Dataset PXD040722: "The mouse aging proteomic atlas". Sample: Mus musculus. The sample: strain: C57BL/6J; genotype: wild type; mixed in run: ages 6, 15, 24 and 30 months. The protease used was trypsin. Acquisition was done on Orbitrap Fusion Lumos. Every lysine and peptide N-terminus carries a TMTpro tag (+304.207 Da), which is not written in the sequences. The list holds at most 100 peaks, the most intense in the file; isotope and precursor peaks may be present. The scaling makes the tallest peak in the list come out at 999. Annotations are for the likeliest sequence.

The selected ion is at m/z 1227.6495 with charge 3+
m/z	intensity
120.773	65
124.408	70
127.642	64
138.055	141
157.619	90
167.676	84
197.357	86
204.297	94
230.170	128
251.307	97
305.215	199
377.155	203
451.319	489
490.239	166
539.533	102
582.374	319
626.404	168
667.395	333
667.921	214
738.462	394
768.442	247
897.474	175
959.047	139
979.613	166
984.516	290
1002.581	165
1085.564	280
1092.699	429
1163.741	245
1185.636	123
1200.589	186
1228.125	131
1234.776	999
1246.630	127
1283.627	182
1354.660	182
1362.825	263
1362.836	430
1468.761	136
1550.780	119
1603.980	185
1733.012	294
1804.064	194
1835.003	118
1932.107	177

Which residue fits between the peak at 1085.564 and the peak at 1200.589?
The gap equals 115.025 and corresponds to aspartate (D), which has a residue mass of 115.027.

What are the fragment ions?
  451.319 y1 +K
  667.395 y3 +SE
  768.442 y4 +T
  984.516 y6 +SE
  1085.564 y7 +T
  1200.589 y8 +D
  979.613 b3 +KNQ
  1092.699 b4 +L
  1163.741 b5 +A
  582.374 b5^2
  1234.776 b6 +A
  1362.836 b7 +Q
  738.462 b8^2 +I
  1603.980 b9 +Q
  1733.012 b10 +E
  1804.064 b11 +A
  1932.107 b12 +Q
  1283.627 y9-CH4SO
  1354.660 y10-CH4SO
  305.215 cleaved tag

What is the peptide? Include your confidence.
- KNQLAAQIQEAQAM(+15.99)LAM(+15.99)DTSETSEK [99%]

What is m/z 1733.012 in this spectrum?
Assignment for m/z 1733.012: b10, i.e. the first 10 residues (KNQLAAQIQE), charge 1+.

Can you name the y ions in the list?
y1, y3, y4, y6, y7 and y8.